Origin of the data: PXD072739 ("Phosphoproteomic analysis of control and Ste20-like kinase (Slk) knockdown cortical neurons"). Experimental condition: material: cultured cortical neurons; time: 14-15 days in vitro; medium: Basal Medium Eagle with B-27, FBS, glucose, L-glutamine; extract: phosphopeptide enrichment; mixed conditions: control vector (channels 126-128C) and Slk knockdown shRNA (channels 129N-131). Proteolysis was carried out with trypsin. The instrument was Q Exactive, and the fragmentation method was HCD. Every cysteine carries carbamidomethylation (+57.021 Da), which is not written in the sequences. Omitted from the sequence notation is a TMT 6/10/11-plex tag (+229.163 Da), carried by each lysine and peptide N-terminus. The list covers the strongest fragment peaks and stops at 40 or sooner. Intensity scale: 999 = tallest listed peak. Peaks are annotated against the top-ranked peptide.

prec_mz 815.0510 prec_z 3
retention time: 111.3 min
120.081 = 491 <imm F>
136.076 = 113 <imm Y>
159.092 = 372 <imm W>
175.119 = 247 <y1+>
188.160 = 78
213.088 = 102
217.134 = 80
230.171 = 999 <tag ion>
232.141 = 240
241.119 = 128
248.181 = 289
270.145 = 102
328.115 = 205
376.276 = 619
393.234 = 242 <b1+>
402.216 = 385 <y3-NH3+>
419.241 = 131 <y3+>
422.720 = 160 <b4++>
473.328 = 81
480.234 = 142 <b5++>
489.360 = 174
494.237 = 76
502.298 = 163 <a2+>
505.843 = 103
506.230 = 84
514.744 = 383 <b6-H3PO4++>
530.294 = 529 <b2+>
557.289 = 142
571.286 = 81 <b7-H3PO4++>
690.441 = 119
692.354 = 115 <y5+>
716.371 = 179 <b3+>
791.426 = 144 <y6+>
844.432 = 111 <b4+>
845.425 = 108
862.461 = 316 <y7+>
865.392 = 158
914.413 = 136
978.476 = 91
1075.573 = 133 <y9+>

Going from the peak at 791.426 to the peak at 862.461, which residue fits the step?
Spacing 71.035 -> alanine (A), residue mass 71.037.

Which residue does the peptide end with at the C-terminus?
Arginine, symbol R.

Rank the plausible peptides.
YHWQDS[+79.9663]LENVAVCLPFR - 0.90

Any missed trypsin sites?
No missed sites.

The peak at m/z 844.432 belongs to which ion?
Identity of m/z 844.432: b4+ - the first 4 residues (YHWQ), charge 1+.

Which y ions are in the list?
y1, y3, y5, y6, y7 and y9.

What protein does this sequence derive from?
Protein ZNF365 (Znf365, Q8BG89), residues 11 to 27; it is shared, with other genes numbering 1.